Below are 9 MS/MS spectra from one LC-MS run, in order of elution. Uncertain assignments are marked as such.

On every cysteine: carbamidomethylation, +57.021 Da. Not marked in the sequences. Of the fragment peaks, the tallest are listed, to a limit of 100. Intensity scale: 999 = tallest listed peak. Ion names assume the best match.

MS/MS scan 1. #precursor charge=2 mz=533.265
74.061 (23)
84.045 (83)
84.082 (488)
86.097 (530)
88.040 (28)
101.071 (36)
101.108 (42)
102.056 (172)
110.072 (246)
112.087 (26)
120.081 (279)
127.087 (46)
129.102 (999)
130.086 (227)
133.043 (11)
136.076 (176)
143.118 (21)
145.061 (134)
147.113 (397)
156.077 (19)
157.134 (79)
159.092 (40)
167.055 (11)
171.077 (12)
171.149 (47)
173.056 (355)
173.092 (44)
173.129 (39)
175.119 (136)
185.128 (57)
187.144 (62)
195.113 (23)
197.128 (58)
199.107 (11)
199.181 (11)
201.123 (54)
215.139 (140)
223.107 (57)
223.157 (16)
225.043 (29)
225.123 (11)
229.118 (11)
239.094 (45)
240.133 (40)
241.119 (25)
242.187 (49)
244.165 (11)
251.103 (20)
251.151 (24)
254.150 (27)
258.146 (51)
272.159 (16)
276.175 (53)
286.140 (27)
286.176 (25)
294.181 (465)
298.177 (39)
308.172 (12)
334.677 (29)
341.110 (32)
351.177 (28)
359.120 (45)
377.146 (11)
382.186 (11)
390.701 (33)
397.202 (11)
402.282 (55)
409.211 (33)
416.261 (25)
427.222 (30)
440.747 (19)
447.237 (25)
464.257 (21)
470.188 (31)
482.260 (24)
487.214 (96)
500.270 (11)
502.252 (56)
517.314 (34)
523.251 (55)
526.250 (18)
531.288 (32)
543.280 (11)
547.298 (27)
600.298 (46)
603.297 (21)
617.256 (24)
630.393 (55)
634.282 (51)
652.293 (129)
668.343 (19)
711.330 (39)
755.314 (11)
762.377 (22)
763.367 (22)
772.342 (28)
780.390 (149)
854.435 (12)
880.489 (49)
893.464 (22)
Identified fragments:
- immonium E-H2O, 84.045
- immonium K-NH3, 84.082
- immonium L/I, 86.097
- immonium D, 88.040
- immonium K, 101.108
- immonium E, 102.056
- immonium F, 120.081
- y1-H2O, 129.102
- y1-NH3, 130.086
- a1, 145.061
- y1, 147.113
- b1, 173.056
- int IK, 242.187
- a2, 258.146
- b2, 286.140
- y2, 294.181
- int END-H2O, 341.110
- int END, 359.120
- int NDF, 377.146
- y6-NH3(2+), 382.186
- y6(2+), 390.701
- y3, 409.211
- y7(2+), 447.237
- int KEND, 487.214
- y4, 523.251
- b4-NH3, 526.250
- b4, 543.280
- y5-H2O, 634.282
- y5, 652.293
- b6-NH3, 755.314
- y6-H2O, 762.377
- y6-NH3, 763.367
- b6, 772.342
- y6, 780.390
- y7, 893.464
What it could be:
1. (carb)-EIKENDFK	0.99

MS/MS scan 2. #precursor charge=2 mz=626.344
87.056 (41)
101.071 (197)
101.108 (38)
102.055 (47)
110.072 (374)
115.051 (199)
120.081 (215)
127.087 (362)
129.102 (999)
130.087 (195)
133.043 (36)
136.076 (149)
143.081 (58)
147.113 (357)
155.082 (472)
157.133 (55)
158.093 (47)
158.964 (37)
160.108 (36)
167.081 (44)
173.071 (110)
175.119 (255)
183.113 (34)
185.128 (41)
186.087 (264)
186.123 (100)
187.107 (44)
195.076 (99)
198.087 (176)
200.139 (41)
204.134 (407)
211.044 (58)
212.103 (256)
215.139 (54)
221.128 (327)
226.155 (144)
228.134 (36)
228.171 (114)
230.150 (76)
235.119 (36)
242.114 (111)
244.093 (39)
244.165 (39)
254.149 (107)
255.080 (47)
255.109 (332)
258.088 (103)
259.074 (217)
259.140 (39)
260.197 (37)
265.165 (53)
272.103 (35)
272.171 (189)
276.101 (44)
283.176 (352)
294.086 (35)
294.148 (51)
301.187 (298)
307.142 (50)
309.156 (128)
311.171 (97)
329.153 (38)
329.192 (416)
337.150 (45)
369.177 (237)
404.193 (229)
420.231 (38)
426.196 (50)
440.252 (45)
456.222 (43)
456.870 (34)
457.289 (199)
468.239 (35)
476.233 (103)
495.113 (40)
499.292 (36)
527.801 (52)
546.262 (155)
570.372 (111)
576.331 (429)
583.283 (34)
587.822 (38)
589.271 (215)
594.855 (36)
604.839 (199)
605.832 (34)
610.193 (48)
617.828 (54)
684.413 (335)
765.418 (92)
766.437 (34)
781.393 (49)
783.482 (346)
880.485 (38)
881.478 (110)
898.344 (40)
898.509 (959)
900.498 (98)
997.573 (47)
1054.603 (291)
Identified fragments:
- immonium N, 87.056
- immonium K, 101.108
- y1-NH3, 158.093
- y1, 175.119
- b2, 198.087
- int PGV, 254.149
- b3, 255.109
- y2, 272.171
- int KGP, 283.176
- y3, 329.192
- int PGVD, 369.177
- y4, 457.289
- y9(2+), 499.292
- y10(2+), 527.801
- y5, 570.372
- y11(2+), 576.331
- precursor-NH3(2+), 617.828
- y6, 684.413
- y7, 783.482
- y8-NH3, 881.478
- y8, 898.509
- y9, 997.573
- y10, 1054.603
What it could be:
1. (carb)-GPGVDVNLKGPR	0.99

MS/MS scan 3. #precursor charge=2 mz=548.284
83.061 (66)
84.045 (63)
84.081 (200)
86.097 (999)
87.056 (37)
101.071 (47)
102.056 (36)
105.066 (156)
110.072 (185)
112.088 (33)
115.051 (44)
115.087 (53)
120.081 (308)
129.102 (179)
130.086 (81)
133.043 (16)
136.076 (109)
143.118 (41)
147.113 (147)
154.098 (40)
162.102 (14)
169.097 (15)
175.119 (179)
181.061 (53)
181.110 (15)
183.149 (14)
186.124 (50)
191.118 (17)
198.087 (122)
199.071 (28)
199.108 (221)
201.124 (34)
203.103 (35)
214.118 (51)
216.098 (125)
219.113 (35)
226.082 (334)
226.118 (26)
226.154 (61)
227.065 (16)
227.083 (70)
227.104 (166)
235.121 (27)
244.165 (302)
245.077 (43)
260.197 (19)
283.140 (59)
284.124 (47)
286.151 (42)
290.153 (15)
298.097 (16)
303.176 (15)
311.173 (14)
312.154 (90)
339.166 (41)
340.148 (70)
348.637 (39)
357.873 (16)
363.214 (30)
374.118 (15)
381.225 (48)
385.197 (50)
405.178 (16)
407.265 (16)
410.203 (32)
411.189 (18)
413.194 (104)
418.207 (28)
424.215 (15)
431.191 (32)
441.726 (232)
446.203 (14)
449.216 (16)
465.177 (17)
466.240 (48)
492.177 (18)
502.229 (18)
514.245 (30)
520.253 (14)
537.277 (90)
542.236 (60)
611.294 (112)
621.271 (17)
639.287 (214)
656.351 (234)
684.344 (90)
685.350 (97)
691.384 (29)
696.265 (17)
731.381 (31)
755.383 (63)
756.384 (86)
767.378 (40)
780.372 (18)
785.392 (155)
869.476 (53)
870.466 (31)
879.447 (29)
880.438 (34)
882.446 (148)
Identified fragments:
- immonium E-H2O, 84.045
- immonium K-NH3, 84.081
- immonium L/I, 86.097
- immonium E, 102.056
- immonium H, 110.072
- immonium F, 120.081
- y1-H2O, 129.102
- y1-NH3, 130.086
- y1, 147.113
- a2, 186.124
- b2, 214.118
- y2-H2O, 226.154
- y2, 244.165
- int PEG, 284.124
- b3, 311.173
- y3-H2O, 363.214
- y3, 381.225
- int EGFA, 405.178
- int GFAH, 413.194
- int PEGF, 431.191
- y8(2+), 441.726
- int PEGFA, 502.229
- int PEGFAH, 639.287
- y6, 656.351
- y7-H2O, 767.378
- y7, 785.392
- y8, 882.446
What it could be:
1. (carb)-GLPEGFAHPK	0.99

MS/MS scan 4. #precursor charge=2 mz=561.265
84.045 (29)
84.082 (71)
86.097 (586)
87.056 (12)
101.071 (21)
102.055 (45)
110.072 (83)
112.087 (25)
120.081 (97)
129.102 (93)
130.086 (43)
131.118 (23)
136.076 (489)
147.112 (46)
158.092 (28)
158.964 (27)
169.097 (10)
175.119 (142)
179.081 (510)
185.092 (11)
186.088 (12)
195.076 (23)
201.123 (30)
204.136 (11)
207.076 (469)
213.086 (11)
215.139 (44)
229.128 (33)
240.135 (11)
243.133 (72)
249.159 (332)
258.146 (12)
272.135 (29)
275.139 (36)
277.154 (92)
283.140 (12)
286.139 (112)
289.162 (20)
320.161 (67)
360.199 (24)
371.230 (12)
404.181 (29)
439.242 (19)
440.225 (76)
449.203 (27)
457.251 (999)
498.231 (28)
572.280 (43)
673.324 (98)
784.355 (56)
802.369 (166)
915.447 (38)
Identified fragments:
- immonium E-H2O, 84.045
- immonium L/I, 86.097
- immonium N, 87.056
- immonium E, 102.055
- immonium R-NH3, 112.087
- immonium Y, 136.076
- y1-NH3, 158.092
- int PA, 169.097
- y1, 175.119
- a1, 179.081
- int DP-CO, 185.092
- int AN, 186.088
- b1, 207.076
- int DP, 213.086
- int IE-CO, 215.139
- y4(2+), 229.128
- int IE, 243.133
- y2-NH3, 272.135
- int PAN, 283.140
- y2, 289.162
- b2, 320.161
- y3, 360.199
- y4-H2O, 439.242
- y4-NH3, 440.225
- b3, 449.203
- y4, 457.251
- y5, 572.280
- y6, 673.324
- y7-H2O, 784.355
- y7, 802.369
- y8, 915.447
What it could be:
1. (carb)-YIETDPANR	0.99

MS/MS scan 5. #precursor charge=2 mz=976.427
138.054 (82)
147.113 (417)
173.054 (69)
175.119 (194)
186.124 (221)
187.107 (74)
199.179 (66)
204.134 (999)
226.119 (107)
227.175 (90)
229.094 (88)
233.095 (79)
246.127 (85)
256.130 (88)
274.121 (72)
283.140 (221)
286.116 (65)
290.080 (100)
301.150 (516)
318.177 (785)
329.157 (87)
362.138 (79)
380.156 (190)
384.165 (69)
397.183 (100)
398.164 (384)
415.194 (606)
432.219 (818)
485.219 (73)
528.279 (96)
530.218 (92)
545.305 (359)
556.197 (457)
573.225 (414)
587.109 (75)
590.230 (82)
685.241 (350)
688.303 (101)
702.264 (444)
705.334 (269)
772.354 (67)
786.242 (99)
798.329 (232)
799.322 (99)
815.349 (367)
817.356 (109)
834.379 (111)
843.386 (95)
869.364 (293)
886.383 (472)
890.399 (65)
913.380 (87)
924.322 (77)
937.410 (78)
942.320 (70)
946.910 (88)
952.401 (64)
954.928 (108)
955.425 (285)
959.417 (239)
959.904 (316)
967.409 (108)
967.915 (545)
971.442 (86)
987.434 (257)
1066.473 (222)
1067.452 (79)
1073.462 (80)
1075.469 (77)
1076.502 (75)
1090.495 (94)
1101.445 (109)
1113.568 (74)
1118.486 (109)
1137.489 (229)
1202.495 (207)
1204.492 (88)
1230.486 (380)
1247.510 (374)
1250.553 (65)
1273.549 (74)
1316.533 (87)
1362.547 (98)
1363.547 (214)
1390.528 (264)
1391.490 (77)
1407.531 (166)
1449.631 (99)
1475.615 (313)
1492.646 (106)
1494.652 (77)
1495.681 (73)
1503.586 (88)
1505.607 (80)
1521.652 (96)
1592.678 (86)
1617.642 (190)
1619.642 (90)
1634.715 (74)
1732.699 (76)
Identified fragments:
- y1, 147.113
- b1, 173.054
- y2-H2O, 186.124
- y2-NH3, 187.107
- y2, 204.134
- int NN, 229.094
- int TM, 233.095
- int CI-CO, 246.127
- int CI, 274.121
- int NNG, 286.116
- int EC, 290.080
- y3-NH3, 301.150
- y3, 318.177
- b2, 329.157
- int TME, 362.138
- y4-NH3, 415.194
- y4, 432.219
- b8-H2O(2+), 485.219
- y5-NH3, 528.279
- int REDE, 530.218
- y5, 545.305
- b4-NH3, 556.197
- b4, 573.225
- b5-NH3, 685.241
- y6-NH3, 688.303
- b5, 702.264
- y6, 705.334
- b6-NH3, 798.329
- b6, 815.349
- y7-NH3, 817.356
- y7, 834.379
- b7-NH3, 869.364
- b7, 886.383
- y15(2+), 890.399
- precursor-H2O(2+), 967.409
- precursor-NH3(2+), 967.915
- b8, 987.434
- y9, 1066.473
- b9-NH3, 1101.445
- b9, 1118.486
- y10, 1137.489
- b10-NH3, 1230.486
- b10, 1247.510
- b11-NH3, 1390.528
- b11, 1407.531
- y13, 1494.652
- b12-NH3, 1503.586
- b13-NH3, 1617.642
What it could be:
1. (carb)-EREDEIATMECINNGK	0.99

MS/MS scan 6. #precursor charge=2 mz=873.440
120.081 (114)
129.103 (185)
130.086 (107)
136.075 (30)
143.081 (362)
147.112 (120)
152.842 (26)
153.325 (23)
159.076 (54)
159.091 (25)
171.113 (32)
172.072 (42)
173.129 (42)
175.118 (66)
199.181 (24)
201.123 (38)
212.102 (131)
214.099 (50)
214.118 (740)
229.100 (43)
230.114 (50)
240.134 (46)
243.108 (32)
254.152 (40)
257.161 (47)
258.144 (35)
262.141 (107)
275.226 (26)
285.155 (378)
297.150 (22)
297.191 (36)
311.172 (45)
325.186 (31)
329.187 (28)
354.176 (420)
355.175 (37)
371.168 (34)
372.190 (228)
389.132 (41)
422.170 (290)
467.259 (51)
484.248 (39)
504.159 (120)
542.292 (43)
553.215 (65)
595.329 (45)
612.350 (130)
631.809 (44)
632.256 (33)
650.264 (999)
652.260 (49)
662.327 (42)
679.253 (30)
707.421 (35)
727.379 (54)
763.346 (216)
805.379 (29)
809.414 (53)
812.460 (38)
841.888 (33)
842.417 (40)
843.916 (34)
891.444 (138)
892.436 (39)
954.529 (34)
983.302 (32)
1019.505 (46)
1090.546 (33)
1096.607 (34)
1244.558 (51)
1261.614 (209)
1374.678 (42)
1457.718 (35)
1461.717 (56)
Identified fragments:
- y1-H2O, 129.103
- y1-NH3, 130.086
- b1, 143.081
- y1, 147.112
- int AS, 159.076
- int IG, 171.113
- int GN, 172.072
- int SI-CO, 173.129
- int SI, 201.123
- int AAS-H2O, 212.102
- b2, 214.118
- int PM, 229.100
- int AAS, 230.114
- int SIG-H2O, 240.134
- int GNA, 243.108
- a3, 257.161
- int SIG, 258.144
- y2, 262.141
- b3, 285.155
- b4-H2O, 354.176
- int GNAQ, 371.168
- b4, 372.190
- int PMC, 389.132
- y3, 422.170
- b5-H2O, 467.259
- int PMCD, 504.159
- b6, 542.292
- y4, 553.215
- y5-H2O, 632.256
- y5, 650.264
- b8, 727.379
- y6, 763.346
- y7, 891.444
- y8, 1019.505
- y9, 1090.546
- b11, 1096.607
- y11-NH3, 1244.558
- y11, 1261.614
- y12, 1374.678
- y13, 1461.717
What it could be:
1. (carb)-VAASIGNAQKLPMCDK	0.99

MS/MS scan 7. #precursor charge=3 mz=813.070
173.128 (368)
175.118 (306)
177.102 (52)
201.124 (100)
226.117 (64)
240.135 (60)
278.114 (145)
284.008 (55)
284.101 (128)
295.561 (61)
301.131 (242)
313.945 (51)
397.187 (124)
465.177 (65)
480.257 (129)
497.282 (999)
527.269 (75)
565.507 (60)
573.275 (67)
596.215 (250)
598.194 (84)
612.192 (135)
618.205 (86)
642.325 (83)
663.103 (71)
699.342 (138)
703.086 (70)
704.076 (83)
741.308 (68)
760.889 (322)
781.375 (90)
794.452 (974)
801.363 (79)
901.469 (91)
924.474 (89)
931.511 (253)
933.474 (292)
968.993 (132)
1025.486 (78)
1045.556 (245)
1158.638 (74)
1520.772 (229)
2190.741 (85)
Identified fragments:
- a2, 173.128
- y1, 175.118
- b2, 201.124
- int PQ, 226.117
- y4-NH3, 480.257
- y4, 497.282
- b5, 573.275
- y13(2+), 760.889
- y7, 794.452
- y8, 931.511
- y9, 1045.556
- y10, 1158.638
- y13, 1520.772
What it could be:
1. SLWN(deam)AGTSVTCTLNHPSLPPQR	0.90

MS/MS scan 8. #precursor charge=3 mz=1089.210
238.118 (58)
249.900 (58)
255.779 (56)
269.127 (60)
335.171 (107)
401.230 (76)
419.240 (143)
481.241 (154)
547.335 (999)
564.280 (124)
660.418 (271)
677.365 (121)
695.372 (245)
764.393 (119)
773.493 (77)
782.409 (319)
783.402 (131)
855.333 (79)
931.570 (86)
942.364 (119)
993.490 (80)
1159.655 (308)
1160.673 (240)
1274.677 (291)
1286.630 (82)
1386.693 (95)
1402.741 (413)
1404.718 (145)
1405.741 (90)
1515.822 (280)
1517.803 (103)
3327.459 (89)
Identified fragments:
- b4-H2O, 335.171
- int PFR, 401.230
- b5, 481.241
- y4, 547.335
- b6-H2O, 564.280
- y5, 660.418
- b7-H2O, 677.365
- b7, 695.372
- b8-H2O, 764.393
- y6, 773.493
- b8, 782.409
- y8, 931.570
- y10, 1159.655
- y11, 1274.677
- y12, 1402.741
- y13, 1515.822
What it could be:
1. PGPTQTLSPN(deam)GENNNDIIQDNNGTIIPFRK	0.25
2. PGPTQTLSPNGENNN(deam)DIIQDNNGTIIPFRK	0.20
3. PGPTQTLSPNGENN(deam)NDIIQDNNGTIIPFRK	0.20
4. PGPTQTLSPNGEN(deam)NNDIIQDNNGTIIPFRK	0.20
The doubt is over which residue is modified.

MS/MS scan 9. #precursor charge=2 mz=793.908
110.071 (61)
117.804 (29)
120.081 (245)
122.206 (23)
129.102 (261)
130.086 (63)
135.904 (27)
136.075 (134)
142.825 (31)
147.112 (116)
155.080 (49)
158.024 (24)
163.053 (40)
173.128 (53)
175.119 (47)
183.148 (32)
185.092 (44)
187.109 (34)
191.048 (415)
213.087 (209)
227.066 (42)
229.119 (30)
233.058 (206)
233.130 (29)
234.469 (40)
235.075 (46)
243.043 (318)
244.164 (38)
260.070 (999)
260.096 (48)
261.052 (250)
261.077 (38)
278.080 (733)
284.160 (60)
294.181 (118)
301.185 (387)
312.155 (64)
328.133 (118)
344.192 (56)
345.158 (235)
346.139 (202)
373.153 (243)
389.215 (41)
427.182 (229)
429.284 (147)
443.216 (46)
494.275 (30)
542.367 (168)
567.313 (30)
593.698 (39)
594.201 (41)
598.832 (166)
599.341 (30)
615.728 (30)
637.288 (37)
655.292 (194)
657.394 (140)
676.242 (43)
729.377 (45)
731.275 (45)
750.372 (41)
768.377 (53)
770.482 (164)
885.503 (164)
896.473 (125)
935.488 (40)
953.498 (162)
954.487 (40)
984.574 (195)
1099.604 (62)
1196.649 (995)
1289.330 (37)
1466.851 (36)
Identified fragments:
- y1-H2O, 129.102
- y1-NH3, 130.086
- y1, 147.112
- int GP, 155.080
- a1, 163.053
- int PD-CO, 185.092
- b1, 191.048
- int PD, 213.087
- int DL, 229.119
- y2, 244.164
- b2-H2O, 260.070
- b2, 278.080
- y3-NH3, 284.160
- y3, 301.185
- int PDV, 312.155
- b3-H2O, 373.153
- int PDVD, 427.182
- y4, 429.284
- int DVDL, 443.216
- y5, 542.367
- y11(2+), 598.832
- int PDVDLD, 655.292
- y6, 657.394
- y7, 770.482
- y8, 885.503
- y9, 984.574
- y10, 1099.604
- y11, 1196.649
What it could be:
1. (carb)-M(ox)SLPDVDLDLKGPK	0.99

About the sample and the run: Species of origin: Homo sapiens. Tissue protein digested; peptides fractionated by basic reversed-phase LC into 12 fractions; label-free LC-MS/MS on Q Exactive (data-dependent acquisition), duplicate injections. Recorded for this sample: material: lung tissue; clinical group: adjacent non-tumor lung; method: label-free LC-MS/MS, Q Exactive, basic reversed-phase fractionation; fraction: bRPLC fraction 10. Proteolysis: trypsin. Fragmentation method: HCD.